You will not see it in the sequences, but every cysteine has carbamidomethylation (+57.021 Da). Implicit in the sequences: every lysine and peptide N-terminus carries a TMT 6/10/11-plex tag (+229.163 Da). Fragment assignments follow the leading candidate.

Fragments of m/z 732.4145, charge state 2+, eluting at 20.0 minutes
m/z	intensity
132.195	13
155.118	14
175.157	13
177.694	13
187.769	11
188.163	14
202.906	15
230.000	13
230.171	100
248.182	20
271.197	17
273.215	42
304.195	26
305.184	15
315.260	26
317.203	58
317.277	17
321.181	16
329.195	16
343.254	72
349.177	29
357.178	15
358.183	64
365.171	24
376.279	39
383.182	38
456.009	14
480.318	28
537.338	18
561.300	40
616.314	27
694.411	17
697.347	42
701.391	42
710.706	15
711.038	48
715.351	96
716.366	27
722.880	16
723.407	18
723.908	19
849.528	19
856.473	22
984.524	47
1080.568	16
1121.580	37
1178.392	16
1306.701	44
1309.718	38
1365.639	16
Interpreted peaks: 376.28 = y1 +K; 856.47 = y5; 984.52 = y7 +GA; 1121.58 = y8 +H; 561.30 = y8^2; 343.25 = b1 +I; 480.32 = b2 +H; 537.34 = b3 +G; 315.26 = a1; 723.41 = parent-18^2; 723.91 = parent-17^2; 230.17 = tag ion
Interpretation: IHGAYTSEK
Confidence: high
Modifications: only the fixed ones | Calculated monoisotopic mass: 1462.8186 Da | Explained intensity: 32% | Cleavages seen: 5 of 8 | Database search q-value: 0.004 | Protein: Guanine nucleotide-binding protein-like 1 (Gnl1, P36916) | Taxon: Mus musculus | Neutral mass: 1462.814 Da

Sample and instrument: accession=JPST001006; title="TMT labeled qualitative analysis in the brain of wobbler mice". The analysed material came from Mus musculus. Brain proteins digested, TMT-labelled, pooled, high-pH reversed-phase fractionated; LC-MS/MS on Q Exactive. Sample details: material: brain; tmt mix: wobbler and wild type; fraction: 12. The peptides come from proteins digested with trypsin. These spectra were measured on Q Exactive.